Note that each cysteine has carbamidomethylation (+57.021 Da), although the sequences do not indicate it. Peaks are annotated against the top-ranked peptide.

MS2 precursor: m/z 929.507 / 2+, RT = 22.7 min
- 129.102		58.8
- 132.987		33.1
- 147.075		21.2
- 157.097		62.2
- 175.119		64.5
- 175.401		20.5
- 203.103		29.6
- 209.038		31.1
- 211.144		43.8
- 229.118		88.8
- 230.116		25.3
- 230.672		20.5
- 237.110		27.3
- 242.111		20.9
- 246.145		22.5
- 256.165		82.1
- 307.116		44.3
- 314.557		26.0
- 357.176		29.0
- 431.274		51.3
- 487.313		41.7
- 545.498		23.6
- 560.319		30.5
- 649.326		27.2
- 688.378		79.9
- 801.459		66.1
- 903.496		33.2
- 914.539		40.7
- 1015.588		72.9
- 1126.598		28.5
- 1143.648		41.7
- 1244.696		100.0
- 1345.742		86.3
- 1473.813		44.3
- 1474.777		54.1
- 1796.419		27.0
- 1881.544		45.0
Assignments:
- y3 +QRK, 431.274
- y4 +E, 560.319
- y5 +Q, 688.378
- y6 +I, 801.459
- y7 +I, 914.539
- y8 +T, 1015.588
- y9 +Q, 1143.648
- y10 +T, 1244.696
- y11 +T, 1345.742
- y12 +Q, 1473.813
- b2 +GV, 157.097
- b3 +V, 256.165
- a2, 129.102
- int TT, 203.103
- int VE, 229.118
- int VEQ, 357.176
Top hit: GVVEQTTQTIIQEQRK, confident
Modifications: none; Calculated monoisotopic mass: 1856.9956 Da; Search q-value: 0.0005; Species: Nitrospira moscoviensis; Residues the ladder does not order: G1-V2, Q14-K16

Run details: The sample was prepared from Nitrospira moscoviensis. Recorded for this sample: strain: M-1; genome: NZ_CP011801.1; material: cells; medium: NOB mineral salts medium with nitrite; setting: membrane bioreactor, steady state; extract: membrane protein fraction (DDM solubilised). Protease used: trypsin. Acquisition was done on Q Exactive.